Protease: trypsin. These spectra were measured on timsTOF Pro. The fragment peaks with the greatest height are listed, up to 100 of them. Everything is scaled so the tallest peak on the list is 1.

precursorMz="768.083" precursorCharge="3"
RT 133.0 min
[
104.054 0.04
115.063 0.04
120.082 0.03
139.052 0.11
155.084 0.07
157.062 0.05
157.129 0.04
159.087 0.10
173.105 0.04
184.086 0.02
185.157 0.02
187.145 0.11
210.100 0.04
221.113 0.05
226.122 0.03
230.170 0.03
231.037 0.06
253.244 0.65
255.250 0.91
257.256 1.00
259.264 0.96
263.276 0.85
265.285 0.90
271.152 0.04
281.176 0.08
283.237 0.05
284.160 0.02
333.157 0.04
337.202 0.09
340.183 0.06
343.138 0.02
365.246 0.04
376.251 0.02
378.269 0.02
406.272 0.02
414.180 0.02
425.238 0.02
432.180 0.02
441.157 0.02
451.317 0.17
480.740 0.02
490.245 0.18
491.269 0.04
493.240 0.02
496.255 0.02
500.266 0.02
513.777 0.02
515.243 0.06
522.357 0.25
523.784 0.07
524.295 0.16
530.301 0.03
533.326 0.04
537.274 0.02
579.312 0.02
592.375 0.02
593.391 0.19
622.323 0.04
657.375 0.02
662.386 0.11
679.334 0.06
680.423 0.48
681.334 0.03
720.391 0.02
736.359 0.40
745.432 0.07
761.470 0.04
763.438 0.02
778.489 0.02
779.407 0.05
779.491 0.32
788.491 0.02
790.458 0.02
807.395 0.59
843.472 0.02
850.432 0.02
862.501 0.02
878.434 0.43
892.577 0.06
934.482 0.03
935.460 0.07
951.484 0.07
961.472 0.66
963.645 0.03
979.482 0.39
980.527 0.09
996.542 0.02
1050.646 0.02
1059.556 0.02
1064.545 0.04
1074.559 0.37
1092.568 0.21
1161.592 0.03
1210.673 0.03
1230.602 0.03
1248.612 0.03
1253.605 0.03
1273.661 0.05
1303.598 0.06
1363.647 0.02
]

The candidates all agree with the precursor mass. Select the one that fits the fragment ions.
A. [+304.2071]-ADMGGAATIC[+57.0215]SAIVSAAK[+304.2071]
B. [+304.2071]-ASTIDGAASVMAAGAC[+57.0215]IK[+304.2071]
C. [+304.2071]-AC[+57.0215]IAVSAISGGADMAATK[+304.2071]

[+304.2071]-ADMGGAATIC[+57.0215]SAIVSAAK[+304.2071], listed as A.

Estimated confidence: 0.99
Labelled peaks: 451.32 y1, 522.36 y2, 593.39 y3, 680.42 y4, 779.49 y5, 892.58 y6, 1050.65 y8, 1210.67 y9, 662.39 y10^2, 376.25 b1, 622.32 b3, 679.33 b4, 736.36 b5, 807.40 b6, 878.43 b7, 979.48 b8, 1092.57 b9, 961.47 b8-H2O, 1074.56 b9-H2O, 779.41 a6, 951.48 a8, 104.05 immonium M